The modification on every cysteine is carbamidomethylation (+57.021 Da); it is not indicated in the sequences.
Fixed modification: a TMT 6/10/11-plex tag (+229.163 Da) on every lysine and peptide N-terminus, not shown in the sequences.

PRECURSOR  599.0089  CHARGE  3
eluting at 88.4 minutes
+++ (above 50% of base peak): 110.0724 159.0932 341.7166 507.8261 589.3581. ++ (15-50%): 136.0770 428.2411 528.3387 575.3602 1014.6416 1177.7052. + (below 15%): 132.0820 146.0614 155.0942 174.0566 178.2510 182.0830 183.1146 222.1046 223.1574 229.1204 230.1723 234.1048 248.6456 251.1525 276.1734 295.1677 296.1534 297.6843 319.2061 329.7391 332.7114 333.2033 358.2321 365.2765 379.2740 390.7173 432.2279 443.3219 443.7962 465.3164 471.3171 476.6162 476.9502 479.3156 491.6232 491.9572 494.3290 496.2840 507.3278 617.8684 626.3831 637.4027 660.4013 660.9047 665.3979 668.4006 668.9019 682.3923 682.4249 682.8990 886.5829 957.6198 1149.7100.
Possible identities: {"KAVEAGYWHLY": 0.99}
Intensity explained: 49%; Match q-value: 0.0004; Taxon: Desulfitobacterium hafniense; Precursor neutral mass: 1794.005 Da; Residues the ladder does not order: K1-A2
Annotation: 110.07 -> immonium H, 507.83 -> b6^2+, 159.09 -> immonium W, 589.36 -> b7^2+, 1177.71 -> b7, 1014.64 -> b6, 136.08 -> immonium Y, 443.80 -> b4^2+, 1149.71 -> a7, 479.32 -> b5^2+, 230.17 -> whole tag, 251.15 -> int(HL), 229.12 -> int(VE), 223.16 -> int(HL-CO), 379.27 -> b3^2+, 682.39 -> b8^2+, 886.58 -> b4, 329.74 -> b2^2+, 432.23 -> y3, 957.62 -> b5, 295.17 -> y2, 182.08 -> y1

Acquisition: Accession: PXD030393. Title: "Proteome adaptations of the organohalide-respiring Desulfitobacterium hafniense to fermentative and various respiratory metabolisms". This sample is of Desulfitobacterium hafniense DCB-2 origin. Sample conditions: strain: DCB-2; material: cells; extract: OFF-Gel peptide fraction; fraction: 09. Proteins were digested with trypsin. Recorded with HCD fragmentation (instrument: Orbitrap Fusion Lumos).